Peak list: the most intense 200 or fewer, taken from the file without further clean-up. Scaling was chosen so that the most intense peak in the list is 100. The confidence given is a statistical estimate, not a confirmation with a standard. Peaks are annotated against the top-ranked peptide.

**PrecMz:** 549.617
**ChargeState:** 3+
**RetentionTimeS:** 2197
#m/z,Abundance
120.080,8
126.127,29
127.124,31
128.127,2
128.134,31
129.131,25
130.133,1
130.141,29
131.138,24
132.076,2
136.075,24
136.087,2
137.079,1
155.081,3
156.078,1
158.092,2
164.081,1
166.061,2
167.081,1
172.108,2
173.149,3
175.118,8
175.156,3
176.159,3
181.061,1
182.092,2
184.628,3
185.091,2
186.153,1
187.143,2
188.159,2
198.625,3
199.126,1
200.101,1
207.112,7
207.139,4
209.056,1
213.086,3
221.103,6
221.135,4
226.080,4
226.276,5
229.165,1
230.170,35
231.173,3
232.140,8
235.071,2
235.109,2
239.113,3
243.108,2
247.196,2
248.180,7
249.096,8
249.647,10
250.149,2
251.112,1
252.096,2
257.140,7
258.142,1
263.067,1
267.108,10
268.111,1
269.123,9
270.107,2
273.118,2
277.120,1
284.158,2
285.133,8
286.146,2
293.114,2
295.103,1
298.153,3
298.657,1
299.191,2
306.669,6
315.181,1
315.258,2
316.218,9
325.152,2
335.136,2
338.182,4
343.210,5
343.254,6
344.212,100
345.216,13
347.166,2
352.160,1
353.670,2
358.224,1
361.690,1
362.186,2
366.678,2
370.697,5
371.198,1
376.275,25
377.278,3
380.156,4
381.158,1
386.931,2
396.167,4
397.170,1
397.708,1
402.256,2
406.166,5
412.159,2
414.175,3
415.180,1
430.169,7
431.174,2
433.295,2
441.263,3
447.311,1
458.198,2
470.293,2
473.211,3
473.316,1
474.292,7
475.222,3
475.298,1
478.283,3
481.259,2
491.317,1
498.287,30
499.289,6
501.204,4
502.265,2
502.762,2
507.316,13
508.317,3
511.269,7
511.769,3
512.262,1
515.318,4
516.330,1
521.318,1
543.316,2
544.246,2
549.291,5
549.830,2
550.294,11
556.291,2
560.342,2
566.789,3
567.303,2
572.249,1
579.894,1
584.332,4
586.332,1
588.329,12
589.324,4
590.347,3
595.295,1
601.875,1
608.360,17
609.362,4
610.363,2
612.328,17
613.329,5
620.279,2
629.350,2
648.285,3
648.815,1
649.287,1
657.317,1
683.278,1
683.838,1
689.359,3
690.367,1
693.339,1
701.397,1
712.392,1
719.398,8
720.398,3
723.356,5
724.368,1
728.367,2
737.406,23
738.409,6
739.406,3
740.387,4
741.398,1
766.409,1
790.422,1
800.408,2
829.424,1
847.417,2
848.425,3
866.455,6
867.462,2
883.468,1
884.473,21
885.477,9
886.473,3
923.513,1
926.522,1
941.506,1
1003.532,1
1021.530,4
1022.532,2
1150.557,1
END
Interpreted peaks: 175.118 = y1 +R; 232.140 = y2 +G; 347.166 = y3 +D; 475.222 = y4 +Q; 689.359 = y6 +TL; 847.417 = y8 +GT; 343.254 = b1 +(+229.16)-L; 474.292 = b2 +M; 588.329 = b3 +N; 800.408 = b5 +PD; 158.092 = y1-NH3; 458.198 = y4-NH3; 286.146 = y5-NH3^2; 829.424 = y8-H2O; 473.211 = y9-NH3^2; 315.258 = a1; 560.342 = a3; 230.170 = tag ion; 126.127 = tag reporter; 127.124 = tag reporter; 128.127 = tag reporter; 128.134 = tag reporter; 129.131 = tag reporter; 130.133 = tag reporter; 130.141 = tag reporter; 131.138 = tag reporter; 231.173 = tag ion isotope; 475.298 = b2 isotope; 690.367 = y6 isotope
Peptide: (+229.16)-LMNPDGTTLQDGR
How sure: 0.90
Molecular formula: C65[13C]4H116N19[15N]O24S
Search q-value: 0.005
Source protein: Dedicator of cytokinesis protein 5 (DOCK5, Q9H7D0)
Order not fixed by the main ion series: P4-D5, G6-T7, T8-L9

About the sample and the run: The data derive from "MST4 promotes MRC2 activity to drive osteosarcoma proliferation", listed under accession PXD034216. The biological material was derived from Homo sapiens. Protease for the digest: trypsin. Which instrument and fragmentation? Orbitrap Fusion and HCD.